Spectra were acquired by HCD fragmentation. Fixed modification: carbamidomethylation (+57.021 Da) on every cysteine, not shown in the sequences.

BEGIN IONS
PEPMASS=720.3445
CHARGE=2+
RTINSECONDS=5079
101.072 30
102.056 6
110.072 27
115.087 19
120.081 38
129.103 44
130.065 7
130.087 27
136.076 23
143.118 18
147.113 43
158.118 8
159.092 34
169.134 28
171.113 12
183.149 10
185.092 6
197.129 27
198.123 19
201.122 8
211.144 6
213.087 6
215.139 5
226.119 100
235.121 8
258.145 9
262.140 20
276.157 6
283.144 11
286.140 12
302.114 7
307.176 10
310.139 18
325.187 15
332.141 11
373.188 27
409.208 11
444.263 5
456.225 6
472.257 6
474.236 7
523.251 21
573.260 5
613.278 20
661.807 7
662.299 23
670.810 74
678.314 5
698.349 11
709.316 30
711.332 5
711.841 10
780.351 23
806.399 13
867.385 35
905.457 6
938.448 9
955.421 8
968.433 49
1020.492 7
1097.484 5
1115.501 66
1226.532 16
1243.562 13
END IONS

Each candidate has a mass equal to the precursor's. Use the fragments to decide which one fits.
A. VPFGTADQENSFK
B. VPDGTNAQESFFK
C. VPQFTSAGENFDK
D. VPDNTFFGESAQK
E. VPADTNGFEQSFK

VPQFTSAGENFDK, option C. Ion matches (b and y): 5 for A, 4 for B, 14 for C, 4 for D and 4 for E.

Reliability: near certain, 99%
Marked peaks: 147.113: y(1) | 262.140: y(2) | 409.208: y(3) | 523.251: y(4) | 709.316: y(6) | 780.351: y(7) | 867.385: y(8) | 968.433: y(9) | 1115.501: y(10) | 1243.562: y(11) | 670.810: y(12)++ | 197.129: b(2) | 325.187: b(3) | 472.257: b(4) | 129.103: y(1)-H2O | 130.087: y(1)-NH3 | 1097.484: y(10)-H2O | 1226.532: y(11)-NH3 | 613.278: y(11)-H2O++ | 661.807: y(12)-H2O++ | 662.299: y(12)-NH3++ | 307.176: b(3)-H2O | 169.134: a(2) | 444.263: a(4) | 711.332: p-H2O++ | 198.123: internal PQ-CO | 226.119: internal PQ | 373.188: internal PQF | 474.236: internal PQFT | 101.072: imm(Q) | 102.056: imm(E) | 120.081: imm(F)